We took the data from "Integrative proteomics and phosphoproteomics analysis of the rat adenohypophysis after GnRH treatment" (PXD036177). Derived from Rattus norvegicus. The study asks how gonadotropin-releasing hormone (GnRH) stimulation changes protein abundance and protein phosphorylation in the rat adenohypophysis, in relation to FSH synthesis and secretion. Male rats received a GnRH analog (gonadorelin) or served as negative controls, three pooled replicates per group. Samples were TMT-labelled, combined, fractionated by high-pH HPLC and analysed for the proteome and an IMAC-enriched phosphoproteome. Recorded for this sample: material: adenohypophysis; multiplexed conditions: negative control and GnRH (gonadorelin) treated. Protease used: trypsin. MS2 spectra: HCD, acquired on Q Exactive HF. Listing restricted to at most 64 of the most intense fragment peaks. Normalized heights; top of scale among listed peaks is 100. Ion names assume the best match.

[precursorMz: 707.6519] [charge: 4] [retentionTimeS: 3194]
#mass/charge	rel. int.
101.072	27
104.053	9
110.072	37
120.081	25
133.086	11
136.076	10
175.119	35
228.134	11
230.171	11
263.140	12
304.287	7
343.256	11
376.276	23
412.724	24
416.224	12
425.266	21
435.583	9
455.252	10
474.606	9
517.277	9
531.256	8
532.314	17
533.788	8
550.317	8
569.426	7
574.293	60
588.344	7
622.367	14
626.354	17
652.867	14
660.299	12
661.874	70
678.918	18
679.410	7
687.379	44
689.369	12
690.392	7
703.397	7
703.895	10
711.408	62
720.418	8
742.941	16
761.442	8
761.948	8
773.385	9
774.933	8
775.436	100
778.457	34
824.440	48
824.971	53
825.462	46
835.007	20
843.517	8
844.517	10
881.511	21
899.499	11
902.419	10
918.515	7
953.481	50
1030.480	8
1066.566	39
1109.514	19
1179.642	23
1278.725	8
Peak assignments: y1 at 175.119, y4 at 517.277, y5 at 574.293, y6 at 687.379, y7 at 824.440, y7^2 at 412.724, y8 at 953.481, y9 at 1066.566, y9^2 at 533.788, y10 at 1179.642, y11 at 1278.725, y12^2 at 703.895, b3^2 at 425.266, b5^2 at 532.314, b7^2 at 626.354, b8^2 at 661.874, b9^2 at 711.408, b10^2 at 775.436, b11^2 at 824.971, b12^2 at 881.511, b8-H2O^2 at 652.867, prec-NH3^4 at 703.397, internal VQ at 228.134, immonium Q at 101.072, immonium H at 110.072, immonium F at 120.081, intact tag at 230.171
Sequence: [TMT6plex]-K[TMT6plex]FDVN[Deamidated]TSAVQVLIEHIGNLDR - very strong, 98%
Modifications: a TMT 6/10/11-plex tag on the N-terminus, a TMT 6/10/11-plex tag on K1 and deamidation on N5
Chemical formula: C120[13C]8H209N31[15N]2O38
Calculated mass: 2826.5645 Da
Protein: Clathrin heavy chain 1 (Cltc, P11442)
Residues: 1074-1094
Protein's organism: Rattus norvegicus